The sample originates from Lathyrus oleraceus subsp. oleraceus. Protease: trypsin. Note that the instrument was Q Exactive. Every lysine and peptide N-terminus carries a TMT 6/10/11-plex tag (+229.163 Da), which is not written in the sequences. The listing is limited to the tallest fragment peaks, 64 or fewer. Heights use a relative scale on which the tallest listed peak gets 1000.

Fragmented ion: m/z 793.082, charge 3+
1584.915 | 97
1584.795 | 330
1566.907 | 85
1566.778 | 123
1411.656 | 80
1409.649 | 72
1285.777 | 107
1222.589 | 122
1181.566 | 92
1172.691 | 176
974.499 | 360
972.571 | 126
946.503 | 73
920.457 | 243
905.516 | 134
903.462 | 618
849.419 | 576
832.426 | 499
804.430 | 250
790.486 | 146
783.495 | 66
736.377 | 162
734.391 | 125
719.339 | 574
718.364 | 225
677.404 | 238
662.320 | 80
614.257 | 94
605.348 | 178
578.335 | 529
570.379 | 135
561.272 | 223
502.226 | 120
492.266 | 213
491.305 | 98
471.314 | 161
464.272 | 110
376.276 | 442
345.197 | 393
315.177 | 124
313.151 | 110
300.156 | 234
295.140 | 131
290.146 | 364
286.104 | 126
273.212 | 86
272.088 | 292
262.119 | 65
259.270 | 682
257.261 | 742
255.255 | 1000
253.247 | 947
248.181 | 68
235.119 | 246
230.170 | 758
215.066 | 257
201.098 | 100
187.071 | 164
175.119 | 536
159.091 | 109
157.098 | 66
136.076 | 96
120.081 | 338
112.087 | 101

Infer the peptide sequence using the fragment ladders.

The precursor appears at m/z 793.082 with charge 3+; its neutral mass is 2376.224 Da.

In the y series, reading runs from the C-terminus and begins at water plus a proton (19.018):
y1 376.276: +357.258 = K(+229.16)
y2 491.305: +115.029 = D
y3 578.335: +87.030 = S
y4 677.404: +99.069 = V
y5 790.486: +113.082 = L/I
y6 905.516: +115.030 = D
From: last y ion; to: whole peptide (MH+); difference: 1471.72 = an open gap

Take a proton (1.007) as the start and read the b series from the N-terminus:
b? 561.272: +560.265 = an open gap
b? 662.320: +101.048 = T
b? 719.339: +57.019 = G
b? 832.426: +113.087 = L/I
b? 903.462: +71.036 = A
b? 974.499: +71.037 = A

b 974.499 plus y 905.516 differs from the neutral mass plus two protons by 498.22 = an open gap

The steps fix <gap 560.265>TGLAA<gap 498.22>DLVSDK, where a mass stands for residues that they leave open. Read L as L or I.

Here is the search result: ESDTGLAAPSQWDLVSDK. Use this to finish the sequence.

[+229.1629]-ESD accounts for the 560.265 gap (calc. 560.264).
PSQW accounts for the 498.22 gap (calc. 498.223).
Peptide mass: 2376.221 Da (calculated).

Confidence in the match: firm
Interpreted peaks: {"159.091": "imm W", "230.170": "cleaved tag", "295.140": "internal PSQ-18", "313.151": "internal PSQ", "376.276": "y1", "491.305": "y2", "561.272": "b3", "578.335": "y3", "614.257": "internal PSQWD", "662.320": "b4", "677.404": "y4", "719.339": "b5", "790.486": "y5", "804.430": "a6", "832.426": "b6", "903.462": "b7", "905.516": "y6", "946.503": "a8", "974.499": "b8"}